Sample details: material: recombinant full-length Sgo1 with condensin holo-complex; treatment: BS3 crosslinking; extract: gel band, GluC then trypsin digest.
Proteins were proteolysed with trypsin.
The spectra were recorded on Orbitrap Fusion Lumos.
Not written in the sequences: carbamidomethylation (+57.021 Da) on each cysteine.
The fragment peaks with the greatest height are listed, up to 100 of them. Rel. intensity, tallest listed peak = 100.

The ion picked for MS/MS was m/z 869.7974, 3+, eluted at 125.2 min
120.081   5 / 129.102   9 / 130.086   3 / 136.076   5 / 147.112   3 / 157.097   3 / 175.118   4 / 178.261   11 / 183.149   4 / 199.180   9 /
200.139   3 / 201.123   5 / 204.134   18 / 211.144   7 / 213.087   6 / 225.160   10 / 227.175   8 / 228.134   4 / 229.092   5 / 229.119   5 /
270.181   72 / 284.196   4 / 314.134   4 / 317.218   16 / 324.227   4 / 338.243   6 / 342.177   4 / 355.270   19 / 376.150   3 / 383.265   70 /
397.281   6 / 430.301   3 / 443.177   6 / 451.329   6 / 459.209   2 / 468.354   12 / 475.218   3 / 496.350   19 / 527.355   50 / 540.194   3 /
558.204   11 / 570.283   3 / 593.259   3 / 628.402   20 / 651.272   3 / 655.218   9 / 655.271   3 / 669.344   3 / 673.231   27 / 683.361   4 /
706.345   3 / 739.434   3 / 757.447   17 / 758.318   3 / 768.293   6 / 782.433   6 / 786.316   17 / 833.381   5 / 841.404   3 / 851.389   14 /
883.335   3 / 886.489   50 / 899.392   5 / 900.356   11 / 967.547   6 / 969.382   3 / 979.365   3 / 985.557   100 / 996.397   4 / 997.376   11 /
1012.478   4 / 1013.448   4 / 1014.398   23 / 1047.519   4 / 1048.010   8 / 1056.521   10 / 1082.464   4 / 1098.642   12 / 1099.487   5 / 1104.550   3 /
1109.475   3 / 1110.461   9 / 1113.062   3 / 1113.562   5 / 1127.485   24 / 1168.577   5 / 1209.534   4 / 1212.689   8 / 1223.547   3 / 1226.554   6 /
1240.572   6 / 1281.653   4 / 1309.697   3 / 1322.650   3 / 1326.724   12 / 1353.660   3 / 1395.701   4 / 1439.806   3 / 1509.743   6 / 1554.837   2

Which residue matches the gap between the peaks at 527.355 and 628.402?
The residue mass of threonine (T) is 101.048, which matches the gap of 101.047.

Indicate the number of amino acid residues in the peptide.
24 residues in total.

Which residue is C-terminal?
Lysine, written K.

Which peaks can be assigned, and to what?
147.11 = y1, 204.13 = y2, 317.22 = y3, 430.30 = y4, 527.36 = y5, 628.40 = y6, 757.45 = y7, 886.49 = y8, 985.56 = y9, 1098.64 = y10, 1212.69 = y11, 1326.72 = y12, 1439.81 = y13, 1554.84 = y14, 1056.52 = y19^2+, 1113.06 = y20^2+, 157.10 = b2, 270.18 = b3, 383.27 = b4, 496.35 = b5, 1168.58 = b11, 1281.65 = b12, 1395.70 = b13, 1509.74 = b14, 130.09 = y1-17, 739.43 = y7-18, 967.55 = y9-18, 1309.70 = y12-17, 1047.52 = y19-18^2+, 1048.01 = y19-17^2+, 1104.55 = y20-17^2+, 129.10 = a2, 355.27 = a4, 468.35 = a5, 183.15 = int LP-28, 199.18 = int II-28, 200.14 = int IN-28, 201.12 = int DI-28, 211.14 = int LP, 213.09 = int PD, 227.18 = int II, 228.13 = int IN, 229.09 = int NN, 229.12 = int DI, 284.20 = int LLG, 314.13 = int PDT, 324.23 = int ILP, 342.18 = int INN, 443.18 = int PDTE, 459.21 = int VEET, 558.20 = int PDTED, 673.23 = int PDTEDD, 1113.56 = y20^2+ 13C

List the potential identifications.
GVIILPDTEDDINNIVEETPLLGK [very strong, 99%]

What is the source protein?
Oxysterol-binding protein homolog 3 (OSH3, P38713), residues 525 to 548.

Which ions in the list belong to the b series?
b2, b3, b4, b5, b11, b12, b13 and b14.

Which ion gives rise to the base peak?
The m/z 985.557 peak is y9, meaning the last 9 residues (VEETPLLGK), charge 1+.